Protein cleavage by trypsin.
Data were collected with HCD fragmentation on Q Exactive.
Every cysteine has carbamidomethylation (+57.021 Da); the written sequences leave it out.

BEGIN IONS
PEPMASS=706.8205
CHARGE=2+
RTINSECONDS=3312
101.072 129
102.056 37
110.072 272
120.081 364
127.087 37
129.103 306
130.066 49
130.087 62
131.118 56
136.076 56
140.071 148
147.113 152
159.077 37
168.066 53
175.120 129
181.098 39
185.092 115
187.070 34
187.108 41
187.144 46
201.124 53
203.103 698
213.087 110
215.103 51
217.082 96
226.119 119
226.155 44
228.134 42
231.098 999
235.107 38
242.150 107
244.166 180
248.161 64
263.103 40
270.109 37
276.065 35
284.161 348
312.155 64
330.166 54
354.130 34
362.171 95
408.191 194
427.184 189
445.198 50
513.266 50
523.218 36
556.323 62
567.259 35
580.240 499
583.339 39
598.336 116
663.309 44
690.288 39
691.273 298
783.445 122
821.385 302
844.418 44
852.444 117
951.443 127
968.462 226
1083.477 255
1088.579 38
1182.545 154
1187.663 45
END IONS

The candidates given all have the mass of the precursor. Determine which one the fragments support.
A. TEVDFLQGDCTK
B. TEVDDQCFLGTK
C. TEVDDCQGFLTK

The answer is A, TEVDFLQGDCTK.

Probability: 99%
Marked peaks: {"231.098": "b2", "203.103": "a2", "580.240": "y5", "120.081": "imm. F", "129.103": "y1-H2O", "821.385": "y7", "691.273": "y6-NH3", "1083.477": "y9", "968.462": "y8", "408.191": "y3", "427.184": "b4-H2O", "1182.545": "y10", "147.113": "y1", "101.072": "imm. Q", "213.087": "b2-H2O", "242.150": "LQ internal", "362.171": "VDF internal", "248.161": "y2", "312.155": "b3-H2O", "130.087": "y1-NH3", "330.166": "b3", "215.103": "VD internal", "445.198": "b4", "187.108": "VD-CO internal", "263.103": "DF internal", "690.288": "y6-H2O", "235.107": "DF-CO internal", "102.056": "imm. E", "523.218": "y4", "276.065": "DC internal"}